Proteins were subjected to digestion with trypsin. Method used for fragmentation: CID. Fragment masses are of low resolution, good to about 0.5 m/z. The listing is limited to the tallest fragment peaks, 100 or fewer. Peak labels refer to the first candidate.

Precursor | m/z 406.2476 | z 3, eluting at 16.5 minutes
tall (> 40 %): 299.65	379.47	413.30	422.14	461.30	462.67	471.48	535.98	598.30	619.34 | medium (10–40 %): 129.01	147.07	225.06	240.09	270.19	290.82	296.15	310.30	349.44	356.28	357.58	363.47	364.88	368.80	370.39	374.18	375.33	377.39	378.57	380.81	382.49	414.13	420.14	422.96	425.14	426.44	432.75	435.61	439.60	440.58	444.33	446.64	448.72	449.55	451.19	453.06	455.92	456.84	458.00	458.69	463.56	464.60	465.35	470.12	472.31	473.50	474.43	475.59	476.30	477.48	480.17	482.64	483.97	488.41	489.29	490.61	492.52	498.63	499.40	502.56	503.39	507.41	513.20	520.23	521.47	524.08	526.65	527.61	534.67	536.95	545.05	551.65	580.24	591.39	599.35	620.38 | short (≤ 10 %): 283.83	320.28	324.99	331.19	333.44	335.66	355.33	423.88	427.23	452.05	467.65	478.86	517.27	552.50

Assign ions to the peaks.
| m/z | ion |
|---|---|
| 147.07 | y1 |
| 270.19 | b2 |
| 299.65 | y5 2+ |
| 310.30 | b5 2+ |
| 374.18 | y3 |
| 378.57 | b6 2+ |
| 422.14 | b7 2+ |
| 461.30 | y4 |
| 520.23 | b4 |
| 535.98 | b9 2+ |
| 598.30 | y5 |
| 599.35 | y5 13C |
| 619.34 | b5 |
| 620.38 | b5 13C |

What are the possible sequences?
* IRHLVHSVQK (confidence 0.99)

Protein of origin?
Disks large-associated protein 1 (Dlgap1, Q9D415, Mus musculus), residues 138 to 147 (shared; other genes: 5).

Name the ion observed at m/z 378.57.
Ion: b6 2+. m/z: 378.57. Corresponds to the first 6 residues (IRHLVH), charge 2+.

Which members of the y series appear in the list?
y1, y3, y4 and y5.

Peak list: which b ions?
b2, b4, b5, b6, b7 and b9.